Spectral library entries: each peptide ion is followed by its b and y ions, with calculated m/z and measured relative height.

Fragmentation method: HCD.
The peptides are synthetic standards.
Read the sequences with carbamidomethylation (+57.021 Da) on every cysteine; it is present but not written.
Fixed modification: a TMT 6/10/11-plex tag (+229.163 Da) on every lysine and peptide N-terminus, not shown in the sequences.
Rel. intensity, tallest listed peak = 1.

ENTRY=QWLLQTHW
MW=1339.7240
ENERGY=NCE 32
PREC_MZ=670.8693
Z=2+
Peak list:
(205.097 0.04) y1
(342.156 0.61) y2
(358.229 0.21) b1
(443.204 0.20) y3
(544.308 0.30) b2
(568.824 0.29) b7^2
(571.262 0.06) y4
(657.392 0.86) b3
(684.346 0.07) y5
(770.476 0.83) b4
(797.430 0.04) y6
(898.535 1.00) b5
(983.510 0.06) y7
(999.582 1.00) b6
(1136.641 0.03) b7
END

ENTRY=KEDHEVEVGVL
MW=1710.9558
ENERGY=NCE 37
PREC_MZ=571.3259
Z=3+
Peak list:
(132.102 0.12) y1
(231.170 0.05) y2
(358.739 0.02) b2^2
(416.252 0.54) b3^2
(484.782 0.43) b4^2
(549.303 1.00) b5^2
(587.428 0.02) b1
(598.837 0.41) b6^2
(663.359 0.66) b7^2
(712.893 0.08) b8^2
(716.471 0.01) b2
(741.404 0.18) b9^2
(831.498 0.09) b3
(968.557 0.01) b4
END

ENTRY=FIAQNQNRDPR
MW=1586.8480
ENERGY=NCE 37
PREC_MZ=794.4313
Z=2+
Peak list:
(175.119 0.19) y1
(272.172 1.00) y2
(377.239 0.06) b1
(490.323 0.05) b2
(561.360 0.03) b3
(601.336 0.01) b8^2
(658.849 0.05) b9^2
(689.418 0.03) b4
(785.401 0.02) y6
(803.461 0.02) b5
(931.520 0.02) b6
(1045.563 0.02) b7
(1201.664 0.02) b8
(1316.691 0.47) b9
END

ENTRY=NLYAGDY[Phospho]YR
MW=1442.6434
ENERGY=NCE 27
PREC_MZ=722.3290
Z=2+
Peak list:
(175.119 0.43) y1
(338.182 0.05) y2
(344.213 0.53) b1
(457.297 0.62) b2
(581.212 1.00) y3
(620.361 0.48) b3
(691.398 0.36) b4
(696.239 0.06) y4
(748.419 0.07) b5
(753.260 0.33) y5
(824.297 0.38) y6
(863.446 0.73) b6
(987.361 0.29) y7
(1100.445 0.12) y8
(1106.476 0.11) b7
(1269.539 0.08) b8
END

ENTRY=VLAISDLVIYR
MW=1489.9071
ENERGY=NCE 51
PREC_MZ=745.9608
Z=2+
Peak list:
(175.119 0.81) y1
(329.239 1.00) b1
(338.182 0.20) y2
(442.323 0.72) b2
(451.266 0.09) y3
(513.360 0.94) b3
(550.335 0.05) y4
(626.444 0.25) b4
(663.419 0.28) y5
(713.476 0.09) b5
(778.446 0.02) y6
(828.503 0.68) b6
(865.478 0.02) y7
(941.587 0.03) b7
(1049.599 0.02) y9
(1162.683 0.01) y10
END

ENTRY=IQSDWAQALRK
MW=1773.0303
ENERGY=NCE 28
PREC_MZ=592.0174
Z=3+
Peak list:
(323.234 0.01) y3^2
(343.254 0.12) b1
(358.753 0.03) y4^2
(376.276 0.09) y1
(458.301 0.01) y6^2
(471.313 0.04) b2
(551.340 1.00) y7^2
(608.854 0.01) y8^2
(652.370 0.03) y9^2
(673.372 0.22) b4
(699.888 0.03) b10^2
(716.399 0.10) y10^2
(859.451 0.03) b5
END

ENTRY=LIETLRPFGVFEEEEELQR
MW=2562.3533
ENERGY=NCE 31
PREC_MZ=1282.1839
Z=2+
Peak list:
(175.119 0.98) y1
(303.178 0.16) y2
(343.254 0.31) b1
(416.262 0.84) y3
(456.338 0.30) b2
(545.304 0.83) y4
(585.381 0.30) b3
(674.347 0.58) y5
(686.429 0.21) b4
(799.513 0.23) b5
(803.389 0.58) y6
(882.931 0.08) y14^2
(932.432 0.68) y7
(939.473 0.10) y15^2
(945.514 0.10) b14^2
(955.614 0.77) b6
(989.997 1.00) y16^2
(1074.557 0.20) b16^2
(1111.060 0.17) y18^2
(1131.099 0.22) b17^2
(1195.128 0.70) b18^2
(1208.543 0.13) y9
(1364.633 0.10) y11
(1608.754 0.66) y13
(1631.936 0.33) b12
(1760.978 0.16) b13
(1890.021 0.17) b14
END

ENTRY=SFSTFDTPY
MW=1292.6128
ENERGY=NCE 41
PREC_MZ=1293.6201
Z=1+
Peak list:
(279.134 0.19) y2
(317.202 1.00) b1
(380.182 0.01) y3
(464.271 0.58) b2
(551.303 0.64) b3
(652.350 0.26) b4
(799.419 0.07) b5
(914.446 0.34) b6
END